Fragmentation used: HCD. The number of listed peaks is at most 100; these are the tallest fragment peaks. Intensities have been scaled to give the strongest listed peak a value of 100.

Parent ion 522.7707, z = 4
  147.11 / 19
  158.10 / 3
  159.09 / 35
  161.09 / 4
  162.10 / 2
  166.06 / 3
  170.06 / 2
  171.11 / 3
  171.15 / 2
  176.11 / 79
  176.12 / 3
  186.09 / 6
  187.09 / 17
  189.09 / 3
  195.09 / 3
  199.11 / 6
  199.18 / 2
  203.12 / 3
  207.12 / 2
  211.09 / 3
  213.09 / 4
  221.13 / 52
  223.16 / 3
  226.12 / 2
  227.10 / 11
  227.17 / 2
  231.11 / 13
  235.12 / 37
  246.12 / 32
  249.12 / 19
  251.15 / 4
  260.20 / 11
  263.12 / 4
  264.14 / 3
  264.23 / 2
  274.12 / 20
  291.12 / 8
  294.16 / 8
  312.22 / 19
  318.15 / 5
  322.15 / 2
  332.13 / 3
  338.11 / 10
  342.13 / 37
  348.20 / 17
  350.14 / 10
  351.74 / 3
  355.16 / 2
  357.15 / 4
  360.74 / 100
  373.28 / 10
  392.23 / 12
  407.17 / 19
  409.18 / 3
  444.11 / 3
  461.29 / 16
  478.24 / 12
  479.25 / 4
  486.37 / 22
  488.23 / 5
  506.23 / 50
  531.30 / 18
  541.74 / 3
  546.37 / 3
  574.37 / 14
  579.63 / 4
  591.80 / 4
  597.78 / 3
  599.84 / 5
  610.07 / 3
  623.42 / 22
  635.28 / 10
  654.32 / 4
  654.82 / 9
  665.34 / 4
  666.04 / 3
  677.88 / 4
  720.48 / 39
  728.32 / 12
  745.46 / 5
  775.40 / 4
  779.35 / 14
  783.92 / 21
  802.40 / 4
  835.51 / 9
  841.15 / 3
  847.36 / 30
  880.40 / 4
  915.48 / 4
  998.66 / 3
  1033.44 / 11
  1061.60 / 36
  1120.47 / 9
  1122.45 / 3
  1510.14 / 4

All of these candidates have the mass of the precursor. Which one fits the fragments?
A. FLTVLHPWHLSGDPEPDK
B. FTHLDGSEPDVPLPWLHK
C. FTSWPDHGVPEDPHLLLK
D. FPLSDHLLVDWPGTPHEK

C, sequence FTSWPDHGVPEDPHLLLK.

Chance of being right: 0.99
Assigned peaks: [(147.11, "y1"), (260.20, "y2"), (373.28, "y3"), (486.37, "y4"), (623.42, "y5"), (312.22, "y5(2+)"), (720.48, "y6"), (360.74, "y6(2+)"), (835.51, "y7"), (1061.60, "y9"), (531.30, "y9(2+)"), (677.88, "y12(2+)"), (783.92, "y14(2+)"), (249.12, "b2"), (775.40, "y14-NH3(2+)"), (231.11, "b2-H2O"), (318.15, "b3-H2O"), (221.13, "a2"), (161.09, "int(TS-CO)"), (189.09, "int(TS)"), (195.09, "int(HG)"), (199.11, "int(PE-CO)"), (199.18, "int(LL-CO)"), (207.12, "int(PH-CO)"), (213.09, "int(PD)"), (223.16, "int(HL-CO)"), (227.10, "int(PE)"), (227.17, "int(LL)"), (235.12, "int(PH)"), (246.12, "int(SW-CO)"), (251.15, "int(HL)"), (274.12, "int(SW)"), (294.16, "int(HGV)"), (342.13, "int(PED)"), (348.20, "int(PHL)"), (350.14, "int(PDH)"), (407.17, "int(PDHG)"), (409.18, "int(DHGV)"), (461.29, "int(PHLL)"), (506.23, "int(PDHGV)"), (574.37, "int(PHLLL)"), (159.09, "W immonium")]